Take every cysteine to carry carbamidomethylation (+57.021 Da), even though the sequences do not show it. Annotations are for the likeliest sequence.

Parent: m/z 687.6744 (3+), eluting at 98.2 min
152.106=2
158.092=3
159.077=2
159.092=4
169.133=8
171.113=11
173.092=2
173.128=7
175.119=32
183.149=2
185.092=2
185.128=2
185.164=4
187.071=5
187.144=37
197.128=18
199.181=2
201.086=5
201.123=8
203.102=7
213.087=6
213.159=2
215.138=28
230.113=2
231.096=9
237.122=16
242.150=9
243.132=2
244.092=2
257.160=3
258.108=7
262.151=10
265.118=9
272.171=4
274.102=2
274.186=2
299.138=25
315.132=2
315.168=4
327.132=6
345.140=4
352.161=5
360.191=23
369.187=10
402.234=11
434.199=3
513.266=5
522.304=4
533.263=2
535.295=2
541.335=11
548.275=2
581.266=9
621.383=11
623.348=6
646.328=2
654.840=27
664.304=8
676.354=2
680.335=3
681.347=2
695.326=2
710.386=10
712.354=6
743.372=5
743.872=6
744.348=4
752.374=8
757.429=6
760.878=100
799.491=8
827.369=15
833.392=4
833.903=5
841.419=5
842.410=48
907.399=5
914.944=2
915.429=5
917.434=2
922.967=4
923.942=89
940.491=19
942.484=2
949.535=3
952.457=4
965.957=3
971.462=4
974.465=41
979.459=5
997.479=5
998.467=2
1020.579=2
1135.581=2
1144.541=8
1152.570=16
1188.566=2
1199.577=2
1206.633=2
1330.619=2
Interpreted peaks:
175.119,y1
274.186,y2
522.304,y4
623.348,y5
710.386,y6
841.419,y7
940.491,y8
1152.570,y10
654.840,y11++
712.354,y12++
760.878,y13++
842.410,y14++
923.942,y15++
974.465,y16++
215.138,b2
158.092,y1-NH3
257.160,y2-NH3
646.328,y11-NH3++
833.903,y14-NH3++
914.944,y15-H2O++
915.429,y15-NH3++
965.957,y16-NH3++
197.128,b2-H2O
360.191,b3-H2O
187.144,a2
173.128,int. TV-CO
185.092,int. PD-CO
201.123,int. TV
213.087,int. PD
237.122,int. TY-CO
265.118,int. TY
299.138,int. YY-CO
327.132,int. YY
369.187,int. PDR
581.266,int. PDRPD
680.335,int. PDRPDV
Candidates:
1. ITYYPDRPDVMSTFTVR 99%
Modifications: none | Monoisotopic mass: 2060.0037 Da | Precursor error: -1.1 ppm | Protein match: Aminopeptidase N (pepN, Q5LPK7) | Taxon: Ruegeria pomeroyi | Precursor neutral mass: 2060.001 Da

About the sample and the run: Species in the dataset: Alteromonas macleodii and Ruegeria pomeroyi DSS-3. Digestion enzyme: trypsin. The instrument used was Orbitrap Fusion.